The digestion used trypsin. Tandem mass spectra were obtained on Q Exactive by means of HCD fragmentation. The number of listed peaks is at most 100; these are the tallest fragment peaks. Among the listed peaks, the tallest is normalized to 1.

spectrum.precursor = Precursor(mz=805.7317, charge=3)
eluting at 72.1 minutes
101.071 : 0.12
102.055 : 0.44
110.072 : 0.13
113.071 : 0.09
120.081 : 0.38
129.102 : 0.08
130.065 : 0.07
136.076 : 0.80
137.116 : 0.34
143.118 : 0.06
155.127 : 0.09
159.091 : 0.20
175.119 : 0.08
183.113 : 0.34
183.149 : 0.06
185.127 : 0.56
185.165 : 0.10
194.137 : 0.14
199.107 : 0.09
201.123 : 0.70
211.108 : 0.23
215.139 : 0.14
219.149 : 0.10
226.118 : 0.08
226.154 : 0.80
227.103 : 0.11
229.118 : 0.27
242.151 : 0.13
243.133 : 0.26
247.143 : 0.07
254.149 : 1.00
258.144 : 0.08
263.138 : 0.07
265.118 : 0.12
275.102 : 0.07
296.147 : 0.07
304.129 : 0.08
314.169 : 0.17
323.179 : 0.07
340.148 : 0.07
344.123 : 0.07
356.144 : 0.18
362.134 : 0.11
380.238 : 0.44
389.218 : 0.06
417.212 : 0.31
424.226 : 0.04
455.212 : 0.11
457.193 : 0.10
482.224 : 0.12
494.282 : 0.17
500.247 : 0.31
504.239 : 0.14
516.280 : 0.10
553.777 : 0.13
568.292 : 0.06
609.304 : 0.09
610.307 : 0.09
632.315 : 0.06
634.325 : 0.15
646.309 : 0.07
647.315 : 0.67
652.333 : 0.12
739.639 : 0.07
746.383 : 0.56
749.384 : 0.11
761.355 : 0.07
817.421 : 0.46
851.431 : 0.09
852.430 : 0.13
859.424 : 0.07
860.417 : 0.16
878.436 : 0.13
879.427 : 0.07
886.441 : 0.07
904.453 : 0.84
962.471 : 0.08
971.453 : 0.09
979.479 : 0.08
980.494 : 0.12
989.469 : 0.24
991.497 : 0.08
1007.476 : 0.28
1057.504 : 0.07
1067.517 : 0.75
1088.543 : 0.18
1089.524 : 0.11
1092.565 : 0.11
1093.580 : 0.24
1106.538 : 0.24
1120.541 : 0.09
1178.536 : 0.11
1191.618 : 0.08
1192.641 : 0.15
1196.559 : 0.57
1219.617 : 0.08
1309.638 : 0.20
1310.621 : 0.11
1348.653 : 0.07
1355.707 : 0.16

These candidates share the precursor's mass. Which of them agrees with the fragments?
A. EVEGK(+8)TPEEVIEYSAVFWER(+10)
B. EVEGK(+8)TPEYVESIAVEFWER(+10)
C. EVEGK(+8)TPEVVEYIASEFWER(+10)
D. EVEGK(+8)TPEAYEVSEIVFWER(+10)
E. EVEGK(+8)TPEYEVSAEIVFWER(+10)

Select A (EVEGK(+8)TPEEVIEYSAVFWER(+10)). For the b and y ions, the match counts are 21 for A, 8 for B, 8 for C, 9 for D and 9 for E.

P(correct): 0.99
Fragment ions: 185.127 -> y1 | 314.169 -> y2 | 500.247 -> y3 | 647.315 -> y4 | 746.383 -> y5 | 817.421 -> y6 | 904.453 -> y7 | 1067.517 -> y8 | 1196.559 -> y9 | 1309.638 -> y10 | 229.118 -> b2 | 652.333 -> b6 | 749.384 -> b7 | 878.436 -> b8 | 1007.476 -> b9 | 504.239 -> b9++ | 1106.538 -> b10 | 553.777 -> b10++ | 1219.617 -> b11 | 610.307 -> b11++ | 1348.653 -> b12 | 886.441 -> y7-H2O | 1178.536 -> y9-H2O | 646.309 -> y10-H2O++ | 211.108 -> b2-H2O | 340.148 -> b3-H2O | 634.325 -> b6-H2O | 860.417 -> b8-H2O | 989.469 -> b9-H2O | 1088.543 -> b10-H2O | 1089.524 -> b10-NH3 | 102.055 -> a1 | 201.123 -> a2 | 979.479 -> a9 | 194.137 -> internal GK(+8) | 199.107 -> internal TP | 215.139 -> internal IE-CO | 219.149 -> internal VF-CO | 227.103 -> internal PE | 243.133 -> internal IE | 247.143 -> internal VF | 258.144 -> internal SAV | 323.179 -> internal EGK(+8) | 356.144 -> internal PEE | 424.226 -> internal EGK(+8)T | 455.212 -> internal PEEV | 457.193 -> internal TPEE | 568.292 -> internal PEEVI | 120.081 -> imm(F) | 136.076 -> imm(Y) | 159.091 -> imm(W)